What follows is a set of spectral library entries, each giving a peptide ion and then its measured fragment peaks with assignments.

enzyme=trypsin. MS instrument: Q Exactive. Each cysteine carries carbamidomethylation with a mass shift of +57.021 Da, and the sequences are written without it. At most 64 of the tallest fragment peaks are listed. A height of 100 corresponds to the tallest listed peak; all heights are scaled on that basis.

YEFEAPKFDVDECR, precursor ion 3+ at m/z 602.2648
129.10 : 30, 130.09 : 3, 136.08 : 100 imm. Y, 147.11 : 6
157.13 : 7, 159.09 : 3, 173.09 : 3 EA-28 internal, 175.12 : 8 y1
185.13 : 6, 193.10 : 10, 201.09 : 4 EA internal, 202.09 : 8
210.03 : 8, 221.09 : 6, 226.16 : 23 PK internal, 231.11 : 4
246.18 : 2, 249.12 : 10 EF-28 internal, 259.11 : 4 EF-18 internal, 265.12 : 56 a2
277.12 : 16 EF internal, 293.11 : 33 b2, 297.19 : 3 APK internal, 320.16 : 2
335.15 : 11 y2, 348.16 : 5 FEA internal, 388.15 : 4 y6-18^2+, 428.05 : 4
453.25 : 3, 464.19 : 12 y3, 485.22 : 3, 529.35 : 6
534.74 : 11 y8^2+, 556.30 : 3, 579.22 : 9 y4, 583.27 : 44 y9^2+
584.28 : 14, 596.66 : 4, 596.98 : 3, 618.79 : 24 y10^2+
668.35 : 5, 674.31 : 5 y11-18^2+, 678.29 : 12 y5, 683.31 : 8 y11^2+
710.89 : 3, 725.36 : 2, 725.86 : 3, 753.36 : 4
756.85 : 33 y12^2+, 774.39 : 3, 781.91 : 7, 782.40 : 10
793.32 : 17 y6, 810.43 : 4, 812.37 : 5 y13-18^2+, 821.37 : 12 y13^2+
838.45 : 6, 838.95 : 9, 846.45 : 3, 884.40 : 6
940.39 : 32 y7, 1068.49 : 8 y8, 1165.54 : 22 y9, 1236.58 : 5 y10
Confidence: almost certain

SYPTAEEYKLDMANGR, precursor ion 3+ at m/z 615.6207
129.10 : 16, 136.08 : 18 imm. Y, 157.13 : 6, 171.11 : 12 PT-28 internal
173.09 : 3 TA internal, 175.12 : 3 y1, 178.05 : 16, 178.09 : 7
181.10 : 6 PT-18 internal, 185.13 : 4, 199.11 : 12 PT internal, 201.09 : 3 AE internal
210.03 : 29, 223.11 : 100 a2, 237.12 : 6, 239.97 : 14
251.10 : 10 b2, 252.14 : 6 PTA-18 internal, 257.98 : 6, 259.09 : 3 EE internal
270.15 : 4 PTA internal, 292.17 : 4 YK internal, 330.13 : 4 AEE internal, 346.18 : 4 y3
386.02 : 6, 399.19 : 6 PTAE internal, 417.22 : 9 y4, 452.74 : 5 y8^2+
486.31 : 3, 487.31 : 3, 500.29 : 3, 528.23 : 9 PTAEE internal
532.26 : 34 y14^3+, 534.27 : 7 y9^2+, 548.26 : 20 y5, 589.79 : 3 y10-18^2+
598.79 : 6 y10^2+, 617.36 : 3, 654.31 : 5 y11-18^2+, 663.29 : 35 y6
663.81 : 4, 691.29 : 6 PTAEEY internal, 698.83 : 34 y12^2+, 740.35 : 3 y13-18^2+
740.85 : 4 y13-18^2+ isotope, 749.36 : 41 y13^2+, 754.35 : 10, 776.37 : 33 y7
779.41 : 6, 780.42 : 9, 788.88 : 5 y14-18^2+, 789.36 : 3 y14-17^2+
797.88 : 59 y14^2+, 819.40 : 3, 904.47 : 17 y8, 943.48 : 4
944.48 : 5, 1044.54 : 3, 1045.54 : 8, 1047.50 : 3
1067.53 : 13 y9, 1196.58 : 7 y10, 1325.61 : 4 y11, 1396.66 : 4 y12
Confidence: almost certain

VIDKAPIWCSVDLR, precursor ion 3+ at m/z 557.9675
120.08 : 7, 129.10 : 14, 130.07 : 8, 133.04 : 3 imm. C(cam)
134.03 : 3, 136.08 : 9, 143.02 : 3, 143.12 : 7
147.11 : 3, 157.13 : 3, 158.99 : 3, 159.09 : 25 imm. W
160.04 : 42, 162.04 : 8, 171.11 : 3, 171.15 : 2
175.12 : 13 y1, 176.02 : 100, 178.02 : 37, 183.15 : 6
185.13 : 6, 185.17 : 24 a2, 194.03 : 23, 196.03 : 4
201.03 : 13, 201.12 : 4, 210.03 : 15, 211.15 : 3
213.16 : 6 b2, 217.08 : 3, 238.93 : 7, 242.00 : 15
243.99 : 8, 249.99 : 3, 264.04 : 22, 265.04 : 7
266.03 : 9, 268.00 : 3, 284.02 : 2, 287.05 : 12
288.20 : 31 y2, 288.99 : 42, 299.97 : 2, 305.06 : 25
313.93 : 2, 315.17 : 6 DKA internal, 403.23 : 4 y3, 415.91 : 2
513.02 : 17, 514.03 : 7, 527.33 : 3, 529.28 : 7
559.94 : 6, 576.96 : 3, 589.33 : 17 y5, 598.35 : 3
653.35 : 3, 729.43 : 2, 737.46 : 8 b7, 749.36 : 16 y6
839.43 : 2, 935.44 : 12 y7, 1145.58 : 12 y9, 1216.62 : 2 y10
Confidence: almost certain

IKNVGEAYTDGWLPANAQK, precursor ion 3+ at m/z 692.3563
145.10 : 2, 147.11 : 3 y1, 159.09 : 24 imm. W, 175.12 : 2
178.05 : 3, 183.15 : 14 LP-28 internal, 187.07 : 3 GE internal, 187.09 : 3
207.11 : 11, 210.03 : 22, 211.15 : 12 LP internal, 212.02 : 2
235.11 : 3, 242.19 : 2 b2, 244.11 : 2 GW internal, 258.15 : 2 y2-17
264.95 : 2, 265.96 : 3, 266.96 : 2, 267.96 : 9
283.14 : 3 PAN internal, 296.93 : 10, 298.92 : 2, 299.93 : 8
303.18 : 2, 314.68 : 24 y6^2+, 317.95 : 3, 328.90 : 3
330.90 : 3, 331.90 : 9, 346.21 : 3 y3, 354.18 : 7 PANA internal
356.23 : 2 b3, 358.21 : 3, 371.21 : 7 y7^2+, 372.96 : 2
419.96 : 2, 450.92 : 2, 451.92 : 3, 455.30 : 2 b4
460.25 : 10 y4, 465.21 : 2, 482.24 : 6 PANAQ internal, 531.29 : 9 y5
563.26 : 3, 575.78 : 25, 611.32 : 5 y6-17, 628.34 : 100 y6
630.00 : 2, 653.83 : 8, 712.40 : 2 b7, 741.43 : 19 y7
793.35 : 14, 875.47 : 3 b8, 927.51 : 3 y8, 940.42 : 32
984.53 : 3 y9, 1053.51 : 7, 1070.57 : 2, 1100.54 : 2
1148.57 : 9 b11, 1150.56 : 17, 1334.65 : 7 b12, 1447.72 : 2 b13
Confidence: almost certain

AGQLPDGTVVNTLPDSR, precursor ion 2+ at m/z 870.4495
129.07 : 9 b2, 146.09 : 5, 175.12 : 2 y1, 186.09 : 6 GQ internal
197.13 : 1, 210.03 : 6, 213.09 : 3 PD internal, 214.16 : 3 QL-28 internal
229.13 : 8 a3, 242.15 : 1 QL internal, 257.13 : 96 b3, 262.15 : 32 y2
270.11 : 2 PDG internal, 299.17 : 1 GQL internal, 325.19 : 4, 327.17 : 1
342.22 : 11 a4, 353.15 : 4, 370.21 : 13 b4, 371.16 : 5 PDGT internal
452.22 : 4, 470.23 : 4 PDGTV internal, 474.23 : 30 y4, 569.30 : 4 PDGTVV internal
587.32 : 9 y5, 676.85 : 2 y13-18^2+, 677.35 : 4 y13-17^2+, 685.85 : 16 y13^2+
688.37 : 7 y6, 740.36 : 1 b8, 742.40 : 4 y14^2+, 742.90 : 5 y14^2+ isotope
785.39 : 1, 802.41 : 17 y7, 848.85 : 1, 897.48 : 2
901.48 : 20 y8, 1000.55 : 11 y9, 1101.60 : 3 y10, 1109.55 : 3
1158.62 : 16 y11, 1273.65 : 7 y12, 1326.67 : 1, 1352.69 : 7 y13-18
1370.70 : 100 y13, 1483.80 : 5 y14
Confidence: almost certain

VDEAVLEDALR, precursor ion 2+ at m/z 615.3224
85.01 : 2, 85.10 : 3, 86.10 : 15 imm. L/I, 102.06 : 7 imm. E
110.07 : 2, 120.08 : 3, 129.10 : 5, 133.04 : 1
136.08 : 4, 143.12 : 4 AV-28 internal, 147.11 : 2, 159.09 : 3
169.10 : 7, 171.11 : 3 AV internal, 173.09 : 3 EA-28 internal, 175.12 : 16 y1
178.05 : 3, 183.08 : 2 EA-18 internal, 185.17 : 2 VL-28 internal, 187.11 : 19 a2
201.09 : 9 EA internal, 210.03 : 10, 213.16 : 3 VL internal, 215.10 : 50 b2
217.08 : 3 DE-28 internal, 239.97 : 25, 245.08 : 14 DE internal, 254.15 : 2
257.98 : 11, 269.09 : 3, 271.18 : 2 y2-17, 282.15 : 2 EAV-18 internal
288.21 : 3 y2, 298.11 : 2 DEA-18 internal, 300.16 : 5 EAV internal, 314.18 : 3
316.12 : 32 DEA internal, 316.15 : 3 a3, 326.14 : 2 b3-18, 344.11 : 1
344.15 : 27 b3, 345.22 : 3, 358.07 : 2, 359.24 : 19 y3
369.18 : 6, 387.19 : 3 a4, 397.17 : 7 b4-18, 415.18 : 39 b4
429.20 : 3 LEDA internal, 455.15 : 2, 469.23 : 3, 474.27 : 19 y4
486.26 : 3 a5, 514.25 : 5 b5, 528.27 : 3, 585.30 : 2 y5-18
598.34 : 2, 603.31 : 37 y5, 716.40 : 100 y6, 815.47 : 56 y7
886.50 : 35 y8, 997.53 : 2 y9-18, 1015.55 : 24 y9, 1130.57 : 20 y10
Confidence: almost certain